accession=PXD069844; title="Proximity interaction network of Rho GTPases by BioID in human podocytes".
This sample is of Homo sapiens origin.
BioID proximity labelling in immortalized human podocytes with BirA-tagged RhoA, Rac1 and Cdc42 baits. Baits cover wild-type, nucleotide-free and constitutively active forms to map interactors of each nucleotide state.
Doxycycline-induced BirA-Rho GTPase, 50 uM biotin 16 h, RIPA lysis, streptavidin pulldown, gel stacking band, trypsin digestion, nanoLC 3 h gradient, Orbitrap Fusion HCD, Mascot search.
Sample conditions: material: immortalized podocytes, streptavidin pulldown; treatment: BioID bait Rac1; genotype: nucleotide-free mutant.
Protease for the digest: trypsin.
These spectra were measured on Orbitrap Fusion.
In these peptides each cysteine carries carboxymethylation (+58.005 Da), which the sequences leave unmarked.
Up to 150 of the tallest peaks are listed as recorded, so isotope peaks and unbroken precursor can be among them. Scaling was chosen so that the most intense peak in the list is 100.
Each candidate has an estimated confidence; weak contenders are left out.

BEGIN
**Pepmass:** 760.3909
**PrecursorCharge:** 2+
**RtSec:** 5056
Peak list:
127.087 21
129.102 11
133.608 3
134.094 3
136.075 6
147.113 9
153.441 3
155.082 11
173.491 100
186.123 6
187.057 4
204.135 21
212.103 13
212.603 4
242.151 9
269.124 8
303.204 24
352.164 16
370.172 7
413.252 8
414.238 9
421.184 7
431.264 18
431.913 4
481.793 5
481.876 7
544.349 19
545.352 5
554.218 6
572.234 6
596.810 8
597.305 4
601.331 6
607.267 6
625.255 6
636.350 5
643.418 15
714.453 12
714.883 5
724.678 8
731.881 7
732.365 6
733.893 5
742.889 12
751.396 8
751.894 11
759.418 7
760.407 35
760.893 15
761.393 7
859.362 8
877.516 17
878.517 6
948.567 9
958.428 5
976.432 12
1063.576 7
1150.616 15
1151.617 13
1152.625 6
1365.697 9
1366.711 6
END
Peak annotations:
- y1 +K, 147.113
- y2 +G, 204.135
- y3 +V, 303.204
- y4 +Q, 431.264
- y5 +I, 544.349
- y6 +V, 643.418
- y7 +A, 714.453
- y8 +Y, 877.516
- y9 +A, 948.567
- y10 +D, 1063.576
- y11 +S, 1150.616
- y14 +GGT, 1365.697
- y15(2+) +P, 731.881
- b2 +GP, 155.082
- b3 +G, 212.103
- b4 +G, 269.124
- b5 +T, 370.172
- b7 +SD, 572.234
- b11, 976.432
- y1-H2O, 129.102
- y2-H2O, 186.123
- y4-H2O, 413.252
- y4-NH3, 414.238
- b5-H2O, 352.164
- b7-H2O, 554.218
- b8-H2O, 625.255
- b10-H2O, 859.362
- b11-H2O, 958.428
- a2, 127.087
- precursor-H2O(2+), 751.396
- precursor-NH3(2+), 751.894
- internal IQ, 242.151
- immonium Y, 136.075
- y5 isotope, 545.352
- y8 isotope, 878.517
- y11 isotope, 1151.617
- y11 2nd isotope, 1152.625
- y14 isotope, 1366.711
Hits:
1. GPGGTSDAYAVIQVGK, 99%
Mods: none
Elemental formula: C66H106N18O23
Error: -0.4 ppm
Matched intensity: 60%
Protein match: Rab11 family-interacting protein 1 (RAB11FIP1, Q6WKZ4)
Position in protein: 34-49
Taxon: Homo sapiens
Observed mass: 1518.767 Da